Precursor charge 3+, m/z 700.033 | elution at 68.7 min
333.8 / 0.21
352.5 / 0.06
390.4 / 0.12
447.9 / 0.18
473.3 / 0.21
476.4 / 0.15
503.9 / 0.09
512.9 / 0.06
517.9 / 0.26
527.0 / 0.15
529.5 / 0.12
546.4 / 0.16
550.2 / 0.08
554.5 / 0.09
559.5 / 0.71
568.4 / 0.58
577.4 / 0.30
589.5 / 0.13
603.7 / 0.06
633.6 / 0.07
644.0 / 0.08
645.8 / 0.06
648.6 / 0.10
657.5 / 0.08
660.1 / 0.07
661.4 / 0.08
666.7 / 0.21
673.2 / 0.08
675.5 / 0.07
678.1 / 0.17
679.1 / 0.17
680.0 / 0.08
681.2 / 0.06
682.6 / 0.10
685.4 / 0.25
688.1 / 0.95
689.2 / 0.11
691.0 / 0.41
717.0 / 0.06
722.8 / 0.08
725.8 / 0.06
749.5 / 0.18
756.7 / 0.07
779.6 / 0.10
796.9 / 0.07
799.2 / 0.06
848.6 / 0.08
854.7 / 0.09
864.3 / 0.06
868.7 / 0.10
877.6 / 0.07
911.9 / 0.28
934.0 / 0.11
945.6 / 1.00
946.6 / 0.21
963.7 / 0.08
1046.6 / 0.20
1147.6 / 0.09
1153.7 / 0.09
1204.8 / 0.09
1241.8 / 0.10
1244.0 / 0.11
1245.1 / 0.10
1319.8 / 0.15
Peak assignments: {"y8+": 945.6, "b9-H2O++": 568.4, "b9++": 577.4, "b4+ or b11-H2O++": 666.7, "y8++": 473.3, "y8+ iso1": 946.6, "y9+": 1046.6, "y6+": 749.5, "b6++": 447.9, "b7++": 476.4, "y12+": 1319.8, "b8++": 527.0, "y5+": 589.5, "b3+": 529.5, "b5++": 390.4, "b15++": 934.0, "b4-H2O+": 648.6, "b5+": 779.6, "b14-H2O++": 868.7, "b9+": 1153.7, "y10+": 1147.6, "y11+": 1204.8, "y7+": 848.6, "b11++": 675.5, "b14++": 877.6, "y13++": 717.0}
Putative IDs:
1. [TMT6plex]-LVSHLDGTTPVC[Carbamidomethyl]EDIGR | 0.99
Modified residues: a TMT 6/10/11-plex tag on the N-terminus and carbamidomethylation on C12; Formula: C86[13C]4H149N24[15N]O30S; Bonds covered: 12 of 16; From protein: Cytochrome b-c1 complex subunit 1, mitochondrial (Uqcrc1, Q9CZ13); Species: Mus musculus; Precursor neutral mass: 2097.077 Da; Cleavage: one end was not made by the enzyme

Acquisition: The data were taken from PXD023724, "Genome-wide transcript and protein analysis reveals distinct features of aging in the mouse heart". Biological source: Mus musculus. Cross-sectional aging study of hearts from genetically diverse Diversity Outbred mice at 6, 12 and 18 months of age, combining transcriptome and TMT proteome data to find age-related changes and genetic loci modulating them. Ten mice of mixed age and sex were labelled per TMT 10-plex batch, and each batch was fractionated. Sample details: strain: Diversity Outbred; material: heart; mixed in run: 10 mice of ages 6, 12 and 18 months, both sexes. Digest: trypsin. These are CID spectra acquired on Orbitrap Fusion. Fragment tolerance: 0.5 m/z.